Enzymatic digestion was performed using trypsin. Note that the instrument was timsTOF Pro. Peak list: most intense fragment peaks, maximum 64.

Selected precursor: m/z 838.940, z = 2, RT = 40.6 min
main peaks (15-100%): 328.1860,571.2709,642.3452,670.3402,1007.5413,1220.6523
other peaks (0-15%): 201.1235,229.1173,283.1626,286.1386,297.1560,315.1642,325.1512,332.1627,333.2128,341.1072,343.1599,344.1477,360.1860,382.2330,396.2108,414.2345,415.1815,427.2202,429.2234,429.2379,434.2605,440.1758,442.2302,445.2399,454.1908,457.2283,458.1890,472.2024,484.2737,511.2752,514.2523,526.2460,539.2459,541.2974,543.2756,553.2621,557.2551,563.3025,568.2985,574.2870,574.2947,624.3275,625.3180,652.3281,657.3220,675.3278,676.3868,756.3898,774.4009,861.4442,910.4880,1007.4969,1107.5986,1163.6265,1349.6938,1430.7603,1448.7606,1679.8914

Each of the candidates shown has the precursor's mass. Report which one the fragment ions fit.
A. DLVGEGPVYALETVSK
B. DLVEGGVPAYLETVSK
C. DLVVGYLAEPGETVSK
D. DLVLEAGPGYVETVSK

Choose B, DLVEGGVPAYLETVSK. Series b and y, matched ions: 12 for A, 16 for B, 8 for C and 7 for D.

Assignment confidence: confident, 99%
Assigned peaks: 333.2128: y3 +VSK | 434.2605: y4 +T | 563.3025: y5 +E | 676.3868: y6 +L | 910.4880: y8 +AY | 1007.5413: y9 +P | 1163.6265: y11 +GV | 1220.6523: y12 +G | 1349.6938: y13 +E | 1448.7606: y14 +V | 229.1173: b2 +DL | 328.1860: b3 +V | 457.2283: b4 +E | 514.2523: b5 +G | 571.2709: b6 +G | 670.3402: b7 +V | 1430.7603: y14-H2O | 553.2621: b6-H2O | 652.3281: b7-H2O | 201.1235: a2 | 543.2756: a6 | 642.3452: a7 | 286.1386: internal VEG | 332.1627: internal PAY | 343.1599: internal VEGG | 574.2870: internal PAYLE